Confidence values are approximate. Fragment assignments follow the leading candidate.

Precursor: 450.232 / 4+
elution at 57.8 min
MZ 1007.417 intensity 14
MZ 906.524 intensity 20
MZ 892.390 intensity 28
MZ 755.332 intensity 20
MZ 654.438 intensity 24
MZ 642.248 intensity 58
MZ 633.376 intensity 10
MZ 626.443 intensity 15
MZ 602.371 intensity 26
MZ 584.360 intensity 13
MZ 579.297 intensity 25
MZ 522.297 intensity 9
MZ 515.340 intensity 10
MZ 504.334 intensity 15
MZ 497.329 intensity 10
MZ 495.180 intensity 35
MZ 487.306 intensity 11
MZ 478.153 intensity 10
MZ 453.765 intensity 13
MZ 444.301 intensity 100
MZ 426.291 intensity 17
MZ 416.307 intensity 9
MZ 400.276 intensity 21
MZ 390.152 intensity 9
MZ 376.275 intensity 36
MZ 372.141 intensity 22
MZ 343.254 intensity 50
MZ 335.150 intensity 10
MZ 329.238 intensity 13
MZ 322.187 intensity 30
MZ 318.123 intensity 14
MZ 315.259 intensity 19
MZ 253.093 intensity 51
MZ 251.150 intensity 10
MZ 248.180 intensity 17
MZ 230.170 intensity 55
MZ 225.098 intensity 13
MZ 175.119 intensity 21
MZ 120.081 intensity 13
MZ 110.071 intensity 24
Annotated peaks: {"y1": 175.119, "y2": 335.150, "y3": 495.180, "y4": 642.248, "y5": 755.332, "y6": 892.390, "y7": 1007.417, "b1": 343.254, "b2": 444.301, "b4": 654.438, "b6": 906.524, "b6 2+": 453.765, "b7 2+": 522.297, "y2-NH3": 318.123, "y3-NH3": 478.153, "b2-H2O": 426.291, "a1": 315.259, "a2": 416.307, "a4": 626.443, "internal-HD-CO": 225.098, "internal-IH": 251.150, "internal-HD": 253.093, "internal-HDH": 390.152, "immonium H": 110.071, "immonium F": 120.081, "whole tag": 230.170}
Suggested sequence: [+229.1629]-LTPIHDHIFC[+57.0215]C[+57.0215]R - confident
Mods: a TMT 6/10/11-plex tag on the N-terminus, carbamidomethylation on C10 and carbamidomethylation on C11
Molecular formula: C76[13C]4H125N22[15N]O20S2
Backbone bonds with an ion: 10 of 11
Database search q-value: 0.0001
Neutral mass: 1796.899 Da
Order taken from the database: P3-I4

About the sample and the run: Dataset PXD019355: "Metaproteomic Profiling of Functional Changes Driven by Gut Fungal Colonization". The analysed material came from Mus musculus. The sample: material: jejunal tissue. Protein cleavage by trypsin. The spectra come from Orbitrap Fusion Lumos, and fragmentation was by HCD.